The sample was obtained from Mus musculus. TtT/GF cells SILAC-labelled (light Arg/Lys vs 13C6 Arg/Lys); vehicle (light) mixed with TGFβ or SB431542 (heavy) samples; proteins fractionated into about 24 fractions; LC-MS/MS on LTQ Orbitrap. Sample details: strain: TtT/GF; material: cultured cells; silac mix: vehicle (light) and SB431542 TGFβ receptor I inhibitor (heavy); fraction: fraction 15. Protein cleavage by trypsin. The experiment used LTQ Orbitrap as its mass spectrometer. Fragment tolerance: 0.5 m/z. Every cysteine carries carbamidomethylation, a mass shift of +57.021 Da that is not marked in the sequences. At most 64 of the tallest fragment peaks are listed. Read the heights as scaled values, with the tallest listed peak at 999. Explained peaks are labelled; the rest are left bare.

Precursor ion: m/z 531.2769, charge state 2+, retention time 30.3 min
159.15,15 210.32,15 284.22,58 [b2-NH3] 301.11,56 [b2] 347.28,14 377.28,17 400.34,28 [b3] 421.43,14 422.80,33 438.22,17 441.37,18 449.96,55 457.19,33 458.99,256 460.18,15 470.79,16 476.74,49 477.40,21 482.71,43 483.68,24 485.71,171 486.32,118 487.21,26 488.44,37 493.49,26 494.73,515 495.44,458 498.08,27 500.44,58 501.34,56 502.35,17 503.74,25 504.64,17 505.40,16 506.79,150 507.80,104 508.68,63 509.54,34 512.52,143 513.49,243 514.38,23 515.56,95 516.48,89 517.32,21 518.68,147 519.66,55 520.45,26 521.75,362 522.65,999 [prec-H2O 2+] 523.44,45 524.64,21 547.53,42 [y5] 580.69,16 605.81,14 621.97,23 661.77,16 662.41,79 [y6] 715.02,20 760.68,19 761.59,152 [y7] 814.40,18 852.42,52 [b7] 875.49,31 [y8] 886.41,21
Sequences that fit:
1. WNVDSIHGK(+6) (confidence 99%)
Modified residues: a heavy SILAC label on K9
Theoretical neutral mass: 1060.5397 Da
Mass error: -0.4 ppm
Protein: Beta-parvin (Parvb, Q9ES46)
Position in protein: 170-178
Taxon: Mus musculus
Order taken from the database: S5-H7, G8-K9